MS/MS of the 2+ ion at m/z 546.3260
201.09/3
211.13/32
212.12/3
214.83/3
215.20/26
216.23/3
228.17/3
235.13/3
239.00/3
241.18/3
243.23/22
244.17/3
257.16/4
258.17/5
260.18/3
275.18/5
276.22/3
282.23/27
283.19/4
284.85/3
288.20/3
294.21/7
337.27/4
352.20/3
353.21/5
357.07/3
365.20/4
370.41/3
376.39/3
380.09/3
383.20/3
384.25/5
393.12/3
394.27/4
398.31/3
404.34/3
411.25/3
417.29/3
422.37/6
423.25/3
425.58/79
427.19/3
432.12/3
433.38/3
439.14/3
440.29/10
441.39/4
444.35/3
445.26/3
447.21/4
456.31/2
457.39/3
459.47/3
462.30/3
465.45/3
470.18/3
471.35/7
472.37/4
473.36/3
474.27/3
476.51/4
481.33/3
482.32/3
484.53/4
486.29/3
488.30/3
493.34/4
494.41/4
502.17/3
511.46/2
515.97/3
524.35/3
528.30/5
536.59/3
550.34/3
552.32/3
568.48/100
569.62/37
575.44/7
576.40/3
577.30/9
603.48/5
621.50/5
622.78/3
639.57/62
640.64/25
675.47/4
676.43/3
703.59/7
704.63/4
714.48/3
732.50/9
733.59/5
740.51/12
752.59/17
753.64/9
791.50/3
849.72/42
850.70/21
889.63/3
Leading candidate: IEPLAPPVQK [confident]
PTMs: none; Formula: C51H86N12O14; Share of listed intensity explained: 55%; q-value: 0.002; Measured neutral mass: 1090.637 Da; Residues whose order the peaks leave open: I1-E2, P7-K10
Ion assignments: 568.48: y5; 425.58: y8++; 639.57: y6; 849.72: y8; 569.62: y5 M+1; 215.20: a2; 640.64: y6 M+1; 243.23: b2; 850.70: y8 M+1; 752.59: y7; 753.64: y7 M+1; 471.35: y4; 603.48: b6-H2O; 524.35: b5

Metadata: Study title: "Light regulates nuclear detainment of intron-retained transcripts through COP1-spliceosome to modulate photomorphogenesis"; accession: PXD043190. The sample was taken from Arabidopsis thaliana. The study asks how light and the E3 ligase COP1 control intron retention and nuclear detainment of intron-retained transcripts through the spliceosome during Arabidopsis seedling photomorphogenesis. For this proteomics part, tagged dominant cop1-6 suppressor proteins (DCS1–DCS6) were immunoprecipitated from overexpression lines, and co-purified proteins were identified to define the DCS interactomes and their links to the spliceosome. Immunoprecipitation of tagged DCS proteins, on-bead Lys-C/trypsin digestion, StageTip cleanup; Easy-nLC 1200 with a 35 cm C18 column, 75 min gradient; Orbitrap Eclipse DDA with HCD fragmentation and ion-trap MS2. The sample: genotype: DCS4 overexpression (Flag tag); treatment: immunoprecipitation bait DCS4 (Flag tag). The sample was digested using trypsin. Ions fragmented via HCD. Fragment m/z values are accurate only to about 0.5.